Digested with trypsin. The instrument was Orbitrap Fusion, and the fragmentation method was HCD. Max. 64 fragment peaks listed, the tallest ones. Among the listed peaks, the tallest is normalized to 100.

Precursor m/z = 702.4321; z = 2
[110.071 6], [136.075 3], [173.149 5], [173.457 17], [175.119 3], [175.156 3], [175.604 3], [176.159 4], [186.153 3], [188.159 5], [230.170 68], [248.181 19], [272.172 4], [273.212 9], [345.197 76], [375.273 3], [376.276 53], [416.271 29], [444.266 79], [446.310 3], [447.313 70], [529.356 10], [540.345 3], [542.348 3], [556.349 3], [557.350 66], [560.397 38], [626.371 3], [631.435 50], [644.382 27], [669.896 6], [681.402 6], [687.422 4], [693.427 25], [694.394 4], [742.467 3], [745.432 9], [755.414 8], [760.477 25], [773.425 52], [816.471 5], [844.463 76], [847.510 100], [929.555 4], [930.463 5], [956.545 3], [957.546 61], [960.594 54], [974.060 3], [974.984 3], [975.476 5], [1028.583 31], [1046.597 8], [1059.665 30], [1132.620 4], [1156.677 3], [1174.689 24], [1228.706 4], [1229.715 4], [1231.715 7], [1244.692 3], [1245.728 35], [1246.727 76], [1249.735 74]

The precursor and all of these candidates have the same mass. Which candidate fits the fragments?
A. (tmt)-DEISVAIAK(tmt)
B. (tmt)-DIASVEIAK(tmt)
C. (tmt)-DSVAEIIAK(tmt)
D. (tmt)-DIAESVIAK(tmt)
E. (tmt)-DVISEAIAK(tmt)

E, which is (tmt)-DVISEAIAK(tmt).

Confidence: confident
Fragment ions: {"intact tag": 230.170, "b1": 345.197, "y1": 376.276, "a2": 416.271, "b2": 444.266, "y2": 447.313, "a3": 529.356, "b3": 557.350, "y3": 560.397, "b4-18": 626.371, "y4": 631.435, "b4": 644.382, "p-18^2+": 693.427, "y5-18": 742.467, "a5": 745.432, "b5-18": 755.414, "y5": 760.477, "b5": 773.425, "a6": 816.471, "b6": 844.463, "y6": 847.510, "a7": 929.555, "b7": 957.546, "y7": 960.594, "b8": 1028.583, "y8": 1059.665}